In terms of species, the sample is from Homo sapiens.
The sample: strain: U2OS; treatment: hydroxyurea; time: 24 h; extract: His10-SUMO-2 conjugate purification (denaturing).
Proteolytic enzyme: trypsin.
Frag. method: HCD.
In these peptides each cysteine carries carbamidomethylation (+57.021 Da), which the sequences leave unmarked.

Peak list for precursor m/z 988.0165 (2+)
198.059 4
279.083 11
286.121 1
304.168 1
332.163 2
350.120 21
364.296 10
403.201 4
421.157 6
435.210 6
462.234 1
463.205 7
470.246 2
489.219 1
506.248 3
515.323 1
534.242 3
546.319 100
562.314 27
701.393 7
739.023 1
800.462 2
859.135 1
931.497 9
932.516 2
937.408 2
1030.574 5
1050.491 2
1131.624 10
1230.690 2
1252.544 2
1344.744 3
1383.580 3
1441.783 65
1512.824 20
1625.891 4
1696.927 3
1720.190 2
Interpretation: M[+15.9949]MAIAPNVTVMVGELVGAR (uncertain, 55%) or MM[+15.9949]AIAPNVTVMVGELVGAR (uncertain, 45%)
Species: Homo sapiens
Fragment matches, assuming the first: 515.323 (y5), 701.393 (y7), 800.462 (y8), 931.497 (y9), 1030.574 (y10), 1131.624 (y11), 1230.690 (y12), 1344.744 (y13), 1441.783 (y14), 1512.824 (y15), 1625.891 (y16), 1696.927 (y17), 279.083 (b2), 350.120 (b3), 463.205 (b4), 534.242 (b5), 286.121 (b3-CH4SO), 470.246 (b5-CH4SO), 435.210 (a4), 506.248 (a5), 332.163 (int TVM)